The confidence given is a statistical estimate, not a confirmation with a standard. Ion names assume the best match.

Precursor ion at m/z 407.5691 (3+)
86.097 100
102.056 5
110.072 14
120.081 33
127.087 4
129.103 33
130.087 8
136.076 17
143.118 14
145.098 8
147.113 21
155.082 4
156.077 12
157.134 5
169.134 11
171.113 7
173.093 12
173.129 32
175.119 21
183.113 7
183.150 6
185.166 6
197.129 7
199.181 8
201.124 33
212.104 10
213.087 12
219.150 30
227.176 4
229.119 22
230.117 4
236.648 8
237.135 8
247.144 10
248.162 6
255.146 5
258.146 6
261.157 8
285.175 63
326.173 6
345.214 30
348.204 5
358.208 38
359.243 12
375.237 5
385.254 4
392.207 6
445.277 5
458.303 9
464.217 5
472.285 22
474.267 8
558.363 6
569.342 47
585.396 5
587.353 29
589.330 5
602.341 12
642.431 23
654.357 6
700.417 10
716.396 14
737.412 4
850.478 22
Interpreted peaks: 147.113 = y(1)+; 248.162 = y(2)+; 345.214 = y(3)+; 458.303 = y(4)+; 464.217 = b(4)+; 129.103 = y(1)-H2O+; 130.087 = y(1)-NH3+; 86.097 = imm(L/I); 136.076 = imm(Y)
Peptide candidates: {"KYGDLSVLPTK": 0.80}

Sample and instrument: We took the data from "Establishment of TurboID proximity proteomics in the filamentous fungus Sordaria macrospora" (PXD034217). The sample analysed here came from Sordaria macrospora. Experimental condition: material: mycelium; medium: Sordaria Westergaard's medium with 50 nM biotin and 40 mg/L arginine; time: 4 days growth; treatment: biotin boost 10 µM, 30 min; extract: biotin affinity purification (Strep-Tactin). Proteins were cut into peptides with trypsin. Instrument | Q Exactive HF. Peaks come from MaxQuant's processed lists, in which most multiply charged fragments are given as 1+.